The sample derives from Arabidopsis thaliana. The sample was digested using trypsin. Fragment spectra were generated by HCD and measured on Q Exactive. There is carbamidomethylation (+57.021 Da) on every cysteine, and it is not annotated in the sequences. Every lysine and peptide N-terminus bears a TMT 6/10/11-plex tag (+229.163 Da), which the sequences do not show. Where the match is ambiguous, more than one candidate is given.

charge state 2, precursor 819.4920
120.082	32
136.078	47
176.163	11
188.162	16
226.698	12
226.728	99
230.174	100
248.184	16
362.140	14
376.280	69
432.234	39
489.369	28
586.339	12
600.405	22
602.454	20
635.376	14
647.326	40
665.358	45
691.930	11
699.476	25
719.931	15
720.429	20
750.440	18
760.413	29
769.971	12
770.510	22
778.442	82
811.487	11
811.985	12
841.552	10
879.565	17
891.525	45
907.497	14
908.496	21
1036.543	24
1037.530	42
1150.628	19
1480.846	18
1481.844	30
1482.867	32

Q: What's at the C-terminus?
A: K = lysine.

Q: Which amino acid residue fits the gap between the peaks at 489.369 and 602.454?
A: The observed gap, 113.085, agrees with the residue mass of leucine or isoleucine (L/I), 113.084.

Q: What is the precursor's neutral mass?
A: 1636.969 Da, where the mass equals 2 times (m/z − 1.00728).

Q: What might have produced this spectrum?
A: SDTNLFEIIK
Conf.: high
Could also be: none

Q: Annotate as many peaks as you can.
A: 120.08 is immonium F, 230.17 is cleaved tag, 376.28 is y1, 432.23 is b2, 489.37 is y2, 602.45 is y3, 647.33 is b4, 760.41 is b5, 907.50 is b6, 1036.54 is b7

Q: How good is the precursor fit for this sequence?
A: By calculation the m/z is 819.4794, which means an error of +15.4 ppm.

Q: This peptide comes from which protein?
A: Peptidyl-prolyl cis-trans isomerase CYP71 (CYP71, Q8W4D0), residues 248 to 257 (other genes whose proteins hold it: 3).